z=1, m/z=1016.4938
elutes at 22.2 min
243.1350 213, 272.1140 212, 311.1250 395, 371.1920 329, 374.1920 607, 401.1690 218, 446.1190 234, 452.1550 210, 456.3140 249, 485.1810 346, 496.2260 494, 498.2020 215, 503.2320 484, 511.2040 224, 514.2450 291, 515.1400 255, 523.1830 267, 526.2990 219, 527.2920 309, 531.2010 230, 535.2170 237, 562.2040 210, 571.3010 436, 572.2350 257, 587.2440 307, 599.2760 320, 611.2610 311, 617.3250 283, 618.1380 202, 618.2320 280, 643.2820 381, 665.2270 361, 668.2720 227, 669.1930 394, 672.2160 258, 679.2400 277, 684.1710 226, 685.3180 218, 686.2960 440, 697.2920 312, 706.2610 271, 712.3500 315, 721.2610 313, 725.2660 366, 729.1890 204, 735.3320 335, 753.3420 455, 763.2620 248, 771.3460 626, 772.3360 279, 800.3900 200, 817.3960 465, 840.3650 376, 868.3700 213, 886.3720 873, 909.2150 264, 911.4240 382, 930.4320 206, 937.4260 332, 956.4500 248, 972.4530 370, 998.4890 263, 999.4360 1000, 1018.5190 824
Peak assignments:
y3: 374.1920
y4: 503.2320
b3: 272.1140
b4: 401.1690
b5: 514.2450
b6: 643.2820
b7: 771.3460
y5-NH3: 599.2760
b5-H2O: 496.2260
b7-H2O: 753.3420
b8-NH3: 868.3700
p-H2O: 998.4890
p-NH3: 999.4360
internal LEQ: 371.1920
Peptide: AEAELEQNL (prob. 0.80); alternatively NSQALEQIN (prob. 0.05)
Observed mass: 1015.487 Da

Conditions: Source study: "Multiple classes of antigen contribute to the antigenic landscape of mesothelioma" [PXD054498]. Organism(s): Homo sapiens. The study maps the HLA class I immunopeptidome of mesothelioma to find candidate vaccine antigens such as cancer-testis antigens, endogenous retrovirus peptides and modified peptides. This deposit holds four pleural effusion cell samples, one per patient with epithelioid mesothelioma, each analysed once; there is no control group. Sample conditions: material: pleural effusion cells; clinical group: epithelioid malignant pleural mesothelioma; extract: HLA class I peptides (W6/32 immunoprecipitation). No protease was added before measurement. Acquired on Bruker Daltonics timsTOF series.